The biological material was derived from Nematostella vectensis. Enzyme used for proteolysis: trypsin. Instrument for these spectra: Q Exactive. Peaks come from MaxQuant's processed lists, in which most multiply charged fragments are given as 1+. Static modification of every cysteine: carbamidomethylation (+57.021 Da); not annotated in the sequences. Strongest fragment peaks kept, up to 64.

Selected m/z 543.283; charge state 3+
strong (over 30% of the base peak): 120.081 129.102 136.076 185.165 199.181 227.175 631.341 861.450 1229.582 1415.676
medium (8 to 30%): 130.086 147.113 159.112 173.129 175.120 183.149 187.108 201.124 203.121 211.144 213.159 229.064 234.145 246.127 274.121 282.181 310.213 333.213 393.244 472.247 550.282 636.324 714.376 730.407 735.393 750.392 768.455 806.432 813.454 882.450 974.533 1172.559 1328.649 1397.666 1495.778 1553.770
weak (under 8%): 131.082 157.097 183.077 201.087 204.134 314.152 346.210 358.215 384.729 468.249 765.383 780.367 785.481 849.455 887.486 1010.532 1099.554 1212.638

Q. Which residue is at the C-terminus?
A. Arginine [R].

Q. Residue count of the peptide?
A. Residue count: 15.

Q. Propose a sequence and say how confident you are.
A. VISVGGGDHAVFQWR
ID confidence: almost certain

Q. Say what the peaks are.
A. imm. F 120.081, internal VG-28 129.102, internal VG 157.097, internal SV-28 159.112, internal IS-28 173.129, y1 175.120, a2 185.165, internal SV 187.108, internal IS 201.124, b2 213.159, b3-18 282.181, y7^2 472.247, y4 636.324, y5 735.393, y6 806.432, y10 1172.559, y11 1229.582, y12 1328.649, y13-18 1397.666, y13 1415.676

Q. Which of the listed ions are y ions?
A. y1, y4, y5, y6, y7, y10, y11, y12 and y13.